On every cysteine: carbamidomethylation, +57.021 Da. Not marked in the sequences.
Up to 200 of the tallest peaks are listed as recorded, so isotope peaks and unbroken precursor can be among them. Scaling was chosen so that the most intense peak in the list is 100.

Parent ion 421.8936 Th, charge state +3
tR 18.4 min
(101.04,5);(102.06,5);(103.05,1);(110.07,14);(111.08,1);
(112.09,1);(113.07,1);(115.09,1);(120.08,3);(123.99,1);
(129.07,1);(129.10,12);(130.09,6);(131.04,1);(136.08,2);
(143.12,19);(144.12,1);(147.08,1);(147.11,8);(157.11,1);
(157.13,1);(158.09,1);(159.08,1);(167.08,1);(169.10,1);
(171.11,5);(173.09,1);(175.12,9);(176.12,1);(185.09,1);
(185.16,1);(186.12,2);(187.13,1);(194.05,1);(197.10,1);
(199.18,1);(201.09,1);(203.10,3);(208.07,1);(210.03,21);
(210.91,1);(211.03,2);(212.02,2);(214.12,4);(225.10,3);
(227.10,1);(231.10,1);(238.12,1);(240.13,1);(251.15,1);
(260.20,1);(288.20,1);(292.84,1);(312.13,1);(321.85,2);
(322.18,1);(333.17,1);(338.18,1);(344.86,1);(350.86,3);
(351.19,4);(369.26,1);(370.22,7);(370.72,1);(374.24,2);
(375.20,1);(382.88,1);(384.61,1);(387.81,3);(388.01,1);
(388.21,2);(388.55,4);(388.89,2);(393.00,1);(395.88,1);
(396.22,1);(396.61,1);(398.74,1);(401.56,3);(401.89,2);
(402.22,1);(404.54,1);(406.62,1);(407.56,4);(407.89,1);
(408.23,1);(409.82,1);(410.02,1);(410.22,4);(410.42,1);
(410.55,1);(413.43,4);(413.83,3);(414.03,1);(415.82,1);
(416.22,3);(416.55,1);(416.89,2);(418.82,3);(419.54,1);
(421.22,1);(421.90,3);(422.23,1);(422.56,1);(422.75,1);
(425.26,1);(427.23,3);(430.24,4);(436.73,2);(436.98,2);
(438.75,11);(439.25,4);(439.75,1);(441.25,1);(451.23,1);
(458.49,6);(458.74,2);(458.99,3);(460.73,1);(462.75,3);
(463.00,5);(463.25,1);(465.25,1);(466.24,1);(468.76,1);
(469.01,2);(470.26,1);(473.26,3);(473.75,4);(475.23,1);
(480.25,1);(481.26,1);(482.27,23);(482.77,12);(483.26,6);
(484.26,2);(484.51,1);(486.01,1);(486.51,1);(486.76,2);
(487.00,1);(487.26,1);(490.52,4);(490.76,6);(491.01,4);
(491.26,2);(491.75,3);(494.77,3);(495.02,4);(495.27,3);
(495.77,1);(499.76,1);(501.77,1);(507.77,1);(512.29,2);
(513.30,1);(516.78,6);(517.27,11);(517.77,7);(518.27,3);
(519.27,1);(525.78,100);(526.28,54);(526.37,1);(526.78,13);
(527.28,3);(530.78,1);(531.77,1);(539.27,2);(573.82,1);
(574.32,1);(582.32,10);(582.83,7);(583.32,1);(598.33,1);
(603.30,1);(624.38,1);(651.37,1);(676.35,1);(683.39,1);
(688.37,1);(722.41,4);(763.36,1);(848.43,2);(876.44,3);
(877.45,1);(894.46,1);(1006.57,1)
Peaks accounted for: 175.12 [y1], 288.20 [y2], 425.26 [y3], 512.29 [y4], 370.22 [y6^2], 438.75 [y7^2], 482.27 [y8^2], 321.85 [y8^3], 525.78 [y9^2], 350.86 [y9^3], 582.32 [y10^2], 388.55 [y10^3], 101.04 [b1], 214.12 [b2], 157.11 [y1-H2O], 158.09 [y1-NH3], 495.27 [y4-NH3], 651.37 [y5-NH3], 722.41 [y6-NH3], 430.24 [y7-NH3^2], 473.26 [y8-H2O^2], 473.75 [y8-NH3^2], 516.78 [y9-H2O^2], 517.27 [y9-NH3^2], 186.12 [a2], 416.22 [precursor-NH3^3], 421.90 [precursor^3], 197.10 [int SH-CO], 225.10 [int SH], 251.15 [int HL], 312.13 [int SSH], 338.18 [int SHL], 110.07 [immonium H], 112.09 [immonium R-NH3], 111.08 [immonium H M+1], 176.12 [y1 M+1], 187.13 [a2 M+1], 322.18 [y8^3 M+1], 370.72 [y6^2 M+1], 388.89 [y10^3 M+1], 416.55 [precursor-NH3^3 M+1], 422.23 [precursor^3 M+1], 422.56 [precursor^3 M+2], 439.25 [y7^2 M+1], 439.75 [y7^2 M+2], 482.77 [y8^2 M+1], 517.77 [y9-NH3^2 M+1], 518.27 [y9-NH3^2 M+2], 526.28 [y9^2 M+1], 526.78 [y9^2 M+2], 527.28 [y9^2 M+3], 582.83 [y10^2 M+1], 583.32 [y10^2 M+2]
Leading candidate: [Carbamyl]-GLSSHARSHLR [0.99]
Mods: carbamylation on the N-terminus
Chemical formula: C51H86N22O16
Monoisotopic mass: 1262.6592 Da
Precursor mass error: -0.2 ppm
Backbone bonds with an ion: 9 of 10
Taxon: Homo sapiens
Observed mass: 1262.659 Da
Residues whose order the peaks leave open: A6-R7

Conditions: The sample was prepared from Homo sapiens. The sample: strain: U2OS; treatment: untreated; time: 0 h; extract: His10-SUMO-2 conjugate purification (denaturing). Cleaved with trypsin. Peptides were fragmented with HCD.